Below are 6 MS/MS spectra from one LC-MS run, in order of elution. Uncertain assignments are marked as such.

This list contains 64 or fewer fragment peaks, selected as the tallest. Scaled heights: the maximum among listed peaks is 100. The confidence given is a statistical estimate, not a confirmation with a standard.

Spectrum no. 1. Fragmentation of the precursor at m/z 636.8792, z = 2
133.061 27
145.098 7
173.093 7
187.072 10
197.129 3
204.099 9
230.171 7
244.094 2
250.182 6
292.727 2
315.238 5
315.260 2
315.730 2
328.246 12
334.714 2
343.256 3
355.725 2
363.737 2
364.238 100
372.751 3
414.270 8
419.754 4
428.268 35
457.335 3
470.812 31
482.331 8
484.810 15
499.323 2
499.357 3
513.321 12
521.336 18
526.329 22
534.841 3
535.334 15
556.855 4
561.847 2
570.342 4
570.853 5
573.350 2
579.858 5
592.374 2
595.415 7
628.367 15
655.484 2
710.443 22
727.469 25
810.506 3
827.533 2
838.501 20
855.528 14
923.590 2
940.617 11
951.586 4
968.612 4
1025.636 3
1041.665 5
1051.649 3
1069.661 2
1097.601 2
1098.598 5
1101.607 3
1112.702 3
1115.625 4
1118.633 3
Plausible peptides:
1. [TMT6plex]-LRLDQLTAN - 0.99
From protein: Glial fibrillary acidic protein (Gfap, P03995)
Position in protein: 122-130
Explained peaks: y1 (133.06); TA-CO internal (145.10); TA internal (173.09); y2-NH3 (187.07); y2 (204.10); whole tag (230.17); DQ internal (244.09); a1 (315.26); b1 (343.26); b4-NH3 2+ (355.73); b4 2+ (364.24); b5-NH3 2+ (419.75); b5 2+ (428.27); b2-NH3 (482.33); b6 2+ (484.81); b2 (499.36); b7-H2O 2+ (526.33); b7 2+ (535.33); b8-H2O 2+ (561.85); b8 2+ (570.85); b3-NH3 (595.42); prec-NH3 2+ (628.37); b4-NH3 (710.44); b4 (727.47); a5 (827.53); b5-NH3 (838.50); b5 (855.53); a6 (940.62); b6-NH3 (951.59); b6 (968.61); a7 (1041.67); b7-H2O (1051.65); b7 (1069.66)

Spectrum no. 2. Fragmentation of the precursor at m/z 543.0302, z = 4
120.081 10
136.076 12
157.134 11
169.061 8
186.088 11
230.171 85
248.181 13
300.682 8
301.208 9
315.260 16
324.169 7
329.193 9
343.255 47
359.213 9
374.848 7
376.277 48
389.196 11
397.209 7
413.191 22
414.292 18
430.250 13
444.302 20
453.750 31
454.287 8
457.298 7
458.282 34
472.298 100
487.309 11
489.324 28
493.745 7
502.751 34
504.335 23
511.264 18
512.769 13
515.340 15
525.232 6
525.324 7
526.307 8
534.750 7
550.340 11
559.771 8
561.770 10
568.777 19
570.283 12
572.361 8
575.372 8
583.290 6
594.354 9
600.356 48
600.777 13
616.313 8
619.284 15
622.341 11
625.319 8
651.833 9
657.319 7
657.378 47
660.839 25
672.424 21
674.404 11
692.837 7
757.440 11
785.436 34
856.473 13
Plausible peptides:
1. [TMT6plex]-LEQGQAIDDLM[Oxidation]PAQK[TMT6plex] + a calcium ion in place of two protons (+37.947 Da) (site open) - 0.90
From protein: Creatine kinase B-type (Ckb, Q04447)
Position in protein: 367-381
Explained peaks: QG internal (186.09); whole tag (230.17); a1 (315.26); b1 (343.26); y1 (376.28); a2 (444.30); b2-H2O (454.29); b2 (472.30); y2-NH3 (487.31); y2 (504.34); y8-CH4SO 2+ (568.78); a3 (572.36); y3 (575.37); b3 (600.36); y8 2+ (600.78); y9-CH4SO 2+ (625.32); y9 2+ (657.32); b4 (657.38); y10-CH4SO 2+ (660.84); y4 (672.42); y10 2+ (692.84); a5 (757.44); b5 (785.44); b6 (856.47)

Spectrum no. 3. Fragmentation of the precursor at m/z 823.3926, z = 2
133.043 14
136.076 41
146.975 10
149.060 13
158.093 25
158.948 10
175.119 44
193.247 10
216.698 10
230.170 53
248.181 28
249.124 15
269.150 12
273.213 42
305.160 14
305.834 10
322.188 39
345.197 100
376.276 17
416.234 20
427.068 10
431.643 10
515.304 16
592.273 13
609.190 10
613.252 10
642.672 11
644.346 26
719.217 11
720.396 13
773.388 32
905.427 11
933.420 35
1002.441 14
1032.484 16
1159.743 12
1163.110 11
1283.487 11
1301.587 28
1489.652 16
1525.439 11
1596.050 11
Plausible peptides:
1. [TMT6plex]-N[Deamidated]AVEEC[Carbamidomethyl]VYEFR - 0.99
From protein: Heat shock protein 105 kDa (Hsph1, Q61699)
Position in protein: 637-647
Explained peaks: immonium C(cam) (133.04); immonium Y (136.08); y1-NH3 (158.09); y1 (175.12); whole tag (230.17); y2-NH3 (305.16); y2 (322.19); b1 (345.20); b2 (416.23); b3 (515.30); b4 (644.35); b5 (773.39); a6 (905.43); b6 (933.42); y7 (1002.44); b7 (1032.48); y10 (1301.59)

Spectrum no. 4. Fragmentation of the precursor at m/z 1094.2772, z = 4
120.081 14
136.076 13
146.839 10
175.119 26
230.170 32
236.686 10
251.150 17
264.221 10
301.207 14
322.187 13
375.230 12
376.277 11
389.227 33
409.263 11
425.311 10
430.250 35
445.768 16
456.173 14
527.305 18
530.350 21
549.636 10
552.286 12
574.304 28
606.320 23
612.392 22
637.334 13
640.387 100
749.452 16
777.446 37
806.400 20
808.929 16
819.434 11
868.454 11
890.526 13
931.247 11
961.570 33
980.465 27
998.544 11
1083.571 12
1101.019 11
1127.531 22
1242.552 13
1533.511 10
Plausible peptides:
1. [TMT6plex]-AEPLHLAPGADDLSHLALDPC[Carbamidomethyl]LSDETYDFSSAESGSSLR as its M+1 isotope - 0.90
From protein: DDHD domain containing 1 (Ddhd1, F8WIJ5)
Position in protein: 54-92
Explained peaks: immonium F (120.08); immonium Y (136.08); y1 (175.12); whole tag (230.17); LH internal (251.15); b1 (301.21); HLA internal (322.19); b5 2+ (389.23); b2 (430.25); b6 2+ (445.77); PGADD internal (456.17); b3 (527.31); y6 (606.32); a4 (612.39); b4 (640.39); a5 (749.45); b5 (777.45); y8 (806.40); b14 2+ (808.93); b15-H2O 2+ (868.45); b6 (890.53); b7 (961.57); y10 (980.47); b19 2+ (1083.57); y11 (1127.53); y12 (1242.55)

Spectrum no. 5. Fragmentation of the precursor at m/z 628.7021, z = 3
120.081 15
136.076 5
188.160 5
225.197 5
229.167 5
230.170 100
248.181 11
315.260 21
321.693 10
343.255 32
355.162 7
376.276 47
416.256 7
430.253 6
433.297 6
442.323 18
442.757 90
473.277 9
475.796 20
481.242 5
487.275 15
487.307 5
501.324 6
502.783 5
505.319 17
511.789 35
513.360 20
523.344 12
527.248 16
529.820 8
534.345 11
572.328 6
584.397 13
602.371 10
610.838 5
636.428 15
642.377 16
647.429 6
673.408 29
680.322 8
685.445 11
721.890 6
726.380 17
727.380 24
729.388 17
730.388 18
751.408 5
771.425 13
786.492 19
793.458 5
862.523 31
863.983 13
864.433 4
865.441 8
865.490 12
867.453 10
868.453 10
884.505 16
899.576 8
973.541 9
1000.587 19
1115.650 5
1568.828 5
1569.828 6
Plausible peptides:
1. [TMT6plex]-IVAATLSDPELFK[TMT6plex] with a sodium ion in place of a proton (+21.982 Da); the site is not settled - 0.90
From protein: Aspartate aminotransferase, cytoplasmic (Got1, P05201)
Position in protein: 306-318
Explained peaks: immonium F (120.08); whole tag (230.17); a1 (315.26); b1 (343.26); y1 (376.28); b2 (442.32); y5 2+ (442.76); b3 (513.36); y2 (523.34); b4 (584.40); y3 (636.43); b5 (685.45); y11 2+ (721.89); y12 2+ (771.43); y5 (884.51); b8 (1000.59)

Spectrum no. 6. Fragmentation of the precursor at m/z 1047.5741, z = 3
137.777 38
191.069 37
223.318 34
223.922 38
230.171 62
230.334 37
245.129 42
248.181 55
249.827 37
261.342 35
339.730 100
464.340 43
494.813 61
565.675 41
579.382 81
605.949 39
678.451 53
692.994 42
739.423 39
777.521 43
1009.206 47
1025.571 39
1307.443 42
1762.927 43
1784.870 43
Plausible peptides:
1. [TMT6plex]-VLHVVQTLYPFSSVTEEELSFEK[TMT6plex] as its M+1 isotope - 0.60
Explained peaks: whole tag (230.17); b4 2+ (339.73); b7-H2O 2+ (494.81); b3 (579.38); b4 (678.45); y4 (739.42); b5 (777.52)

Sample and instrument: Species: Mus musculus. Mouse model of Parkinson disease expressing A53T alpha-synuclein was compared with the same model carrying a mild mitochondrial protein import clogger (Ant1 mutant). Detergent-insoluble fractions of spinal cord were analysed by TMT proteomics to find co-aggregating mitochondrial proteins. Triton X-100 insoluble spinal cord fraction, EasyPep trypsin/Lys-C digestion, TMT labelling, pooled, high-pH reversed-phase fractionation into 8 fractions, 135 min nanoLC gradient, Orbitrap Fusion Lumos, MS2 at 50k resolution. The sample: material: spinal cord, Triton X-100 insoluble fraction; extract: 0.5% Triton X-100 insoluble fraction. Digestion of the proteins employed trypsin. Instrument used: Orbitrap Fusion Lumos.